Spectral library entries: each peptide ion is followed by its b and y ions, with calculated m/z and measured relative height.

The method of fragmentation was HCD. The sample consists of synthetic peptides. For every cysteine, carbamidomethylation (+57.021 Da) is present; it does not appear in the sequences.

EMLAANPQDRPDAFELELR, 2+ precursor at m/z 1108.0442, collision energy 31
(623.3329, 100) <y10 2+>;
(877.4778, 80) <y7>;
(288.2030, 69) <y2>;
(1338.6107, 47) <b12>;
(175.1190, 39) <y1>;
(1089.5575, 27) <y9>;
(1245.6586, 26) <y10>;
(793.4021, 23) <y13 2+>;
(530.3297, 22) <y4>;
(1043.5229, 17) <y18 2+>;
(261.0904, 15) <b2>;
(1927.8855, 13) <b17>;
(374.1744, 12) <b3>;
(1126.5310, 10) <b10>;
(1685.7588, 10) <b15>;
(970.4299, 8) <b9>;
(630.2916, 8) <b6>;
(445.2115, 8) <b4>;
(516.2487, 6) <b5>;
(850.4235, 5) <y14 2+>;
(659.3723, 5) <y5>;
(885.9421, 5) <y15 2+>;
(806.4407, 4) <y6>;
(978.0027, 4) <y17 2+>;
(417.2456, 4) <y3>;
(921.4607, 3) <y16 2+>;
(992.5048, 3) <y8>;
(612.2955, 3) <b11 2+>;
(1556.7162, 2) <b14>;
(1798.8429, 2) <b16>;
(1409.6478, 2) <b13>;
(727.3444, 2) <b7>;
(778.8618, 1) <b14 2+>

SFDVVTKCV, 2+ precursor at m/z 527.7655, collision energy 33
(350.1347, 100) <b3>;
(235.1077, 48) <b2>;
(507.2596, 44) <y4>;
(278.1169, 44) <y2>;
(606.3279, 39) <y5>;
(406.2119, 37) <y3>;
(820.4233, 25) <y7>;
(705.3964, 14) <y6>;
(449.2031, 13) <b4>;
(118.0863, 3) <y1>;
(937.4448, 2) <b8>;
(548.2715, 2) <b5>;
(649.3192, 1) <b6>;
(303.6676, 1) <y5 2+>;
(353.2018, 1) <y6 2+>;
(967.4918, 1) <y8>;
(484.2495, 1) <y8 2+>;
(777.4141, 1) <b7>

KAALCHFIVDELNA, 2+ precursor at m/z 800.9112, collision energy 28
(642.8239, 100) <b11 2+>;
(699.3659, 46) <b12 2+>;
(578.3026, 46) <b10 2+>;
(756.3874, 30) <b13 2+>;
(204.0979, 28) <y2>;
(941.5026, 23) <b8>;
(1040.5709, 19) <b9>;
(471.2549, 16) <b8 2+>;
(520.7891, 16) <b9 2+>;
(828.4185, 14) <b7>;
(1284.6405, 12) <b11>;
(414.7129, 11) <b7 2+>;
(681.3501, 11) <b6>;
(1155.5979, 9) <b10>;
(317.1819, 8) <y3>;
(1397.7246, 8) <b12>;
(384.2605, 5) <b4>;
(660.3199, 2) <y6>;
(200.1394, 2) <b2>;
(446.2245, 2) <y4>;
(561.2515, 2) <y5>;
(271.1765, 2) <b3>;
(1057.5312, 2) <y9>;
(773.4039, 1) <y7>;
(1217.5619, 1) <y10>;
(701.3452, 1) <y12 2+>;
(920.4724, 1) <y8>;
(1401.6831, 1) <y12>

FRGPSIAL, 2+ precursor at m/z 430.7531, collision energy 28
(658.3671, 100) <b6>;
(729.4042, 85) <b7>;
(132.1019, 63) <y1>;
(203.1390, 49) <y2>;
(545.2831, 31) <b5>;
(304.1768, 4) <b2>;
(329.6872, 4) <b6 2+>;
(365.2057, 3) <b7 2+>;
(273.1452, 1) <b5 2+>;
(316.2231, 1) <y3>;
(361.1983, 1) <b3>

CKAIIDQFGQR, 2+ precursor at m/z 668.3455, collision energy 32
(1047.5582, 100) <y9>;
(863.4370, 74) <y7>;
(976.5211, 55) <y8>;
(360.1700, 43) <b3>;
(750.3529, 35) <y6>;
(635.3260, 29) <y5>;
(289.1329, 28) <b2>;
(175.1190, 26) <y1>;
(473.2541, 16) <b4>;
(588.3302, 6) <y10 2+>;
(507.2674, 4) <y4>

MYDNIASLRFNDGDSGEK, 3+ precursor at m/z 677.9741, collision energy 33
(869.4056, 100) <y16 2+>;
(698.3286, 81) <y13 2+>;
(420.2089, 48) <y4>;
(950.9372, 39) <y17 2+>;
(811.8921, 37) <y15 2+>;
(147.1128, 36) <y1>;
(592.2573, 28) <y6>;
(662.8101, 20) <y12 2+>;
(754.8706, 20) <y14 2+>;
(295.1111, 18) <b2>;
(663.3190, 17) <b11 2+>;
(410.1380, 12) <b3>;
(333.1768, 12) <y3>;
(268.1216, 11) <y5 2+>;
(524.1810, 5) <b4>;
(276.1554, 5) <y2>;
(619.2940, 4) <y11 2+>

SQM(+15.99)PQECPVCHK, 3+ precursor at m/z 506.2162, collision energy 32
(640.3235, 100) <y5>;
(577.7577, 82) <y9 2+>;
(216.0979, 63) <b2>;
(444.2024, 31) <y3>;
(929.3968, 26) <y7>;
(651.2754, 23) <y10 2+>;
(363.1333, 22) <b3>;
(800.3542, 22) <y6>;
(284.1717, 19) <y2>;
(320.6654, 18) <y5 2+>;
(588.2446, 12) <b5>;
(543.2708, 11) <y4>;
(717.2872, 9) <b6>;
(400.6807, 8) <y6 2+>;
(147.1128, 7) <y1>;
(529.2313, 6) <y8 2+>;
(1057.4553, 6) <y8>;
(460.1860, 3) <b4>;
(1154.5082, 3) <y9>;
(877.3179, 1) <b7>